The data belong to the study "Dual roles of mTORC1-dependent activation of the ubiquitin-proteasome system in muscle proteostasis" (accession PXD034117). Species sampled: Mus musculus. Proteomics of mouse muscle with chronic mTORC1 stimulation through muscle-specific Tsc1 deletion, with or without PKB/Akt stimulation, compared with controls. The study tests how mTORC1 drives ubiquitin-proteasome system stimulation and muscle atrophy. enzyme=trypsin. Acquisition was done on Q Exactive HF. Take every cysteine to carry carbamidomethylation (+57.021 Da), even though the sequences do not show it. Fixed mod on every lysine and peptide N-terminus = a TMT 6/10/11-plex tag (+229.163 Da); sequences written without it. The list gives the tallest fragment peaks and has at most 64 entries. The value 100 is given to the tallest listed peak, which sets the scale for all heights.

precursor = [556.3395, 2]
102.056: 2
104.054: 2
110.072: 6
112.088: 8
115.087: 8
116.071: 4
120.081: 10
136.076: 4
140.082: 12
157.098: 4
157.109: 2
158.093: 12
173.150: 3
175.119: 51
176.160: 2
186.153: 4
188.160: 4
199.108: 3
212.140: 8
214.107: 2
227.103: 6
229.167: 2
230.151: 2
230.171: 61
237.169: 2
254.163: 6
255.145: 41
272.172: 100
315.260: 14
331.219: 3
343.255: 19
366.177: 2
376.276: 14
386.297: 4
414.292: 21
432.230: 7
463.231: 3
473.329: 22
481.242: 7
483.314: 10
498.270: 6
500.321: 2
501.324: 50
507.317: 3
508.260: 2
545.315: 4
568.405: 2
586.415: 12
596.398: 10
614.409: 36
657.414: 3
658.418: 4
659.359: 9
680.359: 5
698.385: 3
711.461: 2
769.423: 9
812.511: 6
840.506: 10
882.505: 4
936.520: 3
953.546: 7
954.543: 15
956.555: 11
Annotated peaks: y1 175.119, y2 272.172, y4 498.270, y6 698.385, y7 769.423, b1 343.255, b2 414.292, b3 501.324, b4 614.409, b5 711.461, b6 840.506, y1-H2O 157.109, y1-NH3 158.093, y2-H2O 254.163, y2-NH3 255.145, y4-NH3 481.242, b3-H2O 483.314, b4-H2O 596.398, a1 315.260, a2 386.297, a3 473.329, a4 586.415, a6 812.511, internal-PE-CO 199.108, internal-PE 227.103, E immonium 102.056, R-NH3 immonium 112.088, intact tag 230.171
Plausible peptides:
1. LASLPEPR, probability 0.99
Mass error: +4.0 ppm
Intensity explained: 74%
Bond coverage: 7 of 7
Protein's organism: Mus musculus
Precursor neutral mass: 1110.664 Da
Order not shown by the fragments: none